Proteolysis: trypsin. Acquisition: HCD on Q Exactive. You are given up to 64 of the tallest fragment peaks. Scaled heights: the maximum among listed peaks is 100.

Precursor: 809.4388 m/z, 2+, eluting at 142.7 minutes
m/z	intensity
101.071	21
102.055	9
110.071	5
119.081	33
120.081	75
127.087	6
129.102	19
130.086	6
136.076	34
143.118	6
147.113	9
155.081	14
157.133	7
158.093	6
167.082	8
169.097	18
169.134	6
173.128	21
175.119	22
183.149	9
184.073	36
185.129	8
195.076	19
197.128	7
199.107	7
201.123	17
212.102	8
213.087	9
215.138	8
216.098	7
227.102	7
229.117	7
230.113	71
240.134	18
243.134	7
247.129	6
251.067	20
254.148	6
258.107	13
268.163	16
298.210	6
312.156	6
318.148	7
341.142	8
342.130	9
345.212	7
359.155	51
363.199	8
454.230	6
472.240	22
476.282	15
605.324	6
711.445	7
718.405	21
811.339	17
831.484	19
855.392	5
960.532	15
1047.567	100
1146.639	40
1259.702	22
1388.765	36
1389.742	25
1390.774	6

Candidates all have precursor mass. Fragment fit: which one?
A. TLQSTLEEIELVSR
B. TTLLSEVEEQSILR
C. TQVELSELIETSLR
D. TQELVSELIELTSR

Best fit: D

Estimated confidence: secure, 99%
Ions assigned:
101.071: Q immonium
102.055: E immonium
158.093: y1-NH3+
175.119: y1+
197.128: internal LT-H2O
212.102: b2-H2O+
213.087: b2-NH3+
215.138: internal LT
230.113: b2+
243.134: internal EL
258.107: internal QE
341.142: b3-H2O+
342.130: b3-NH3+
359.155: b3+
363.199: y3+
454.230: b4-H2O+
472.240: b4+
476.282: y4+
605.324: y5+
718.405: y6+
831.484: y7+
960.532: y8+
1047.567: y9+
1146.639: y10+
1388.765: y12+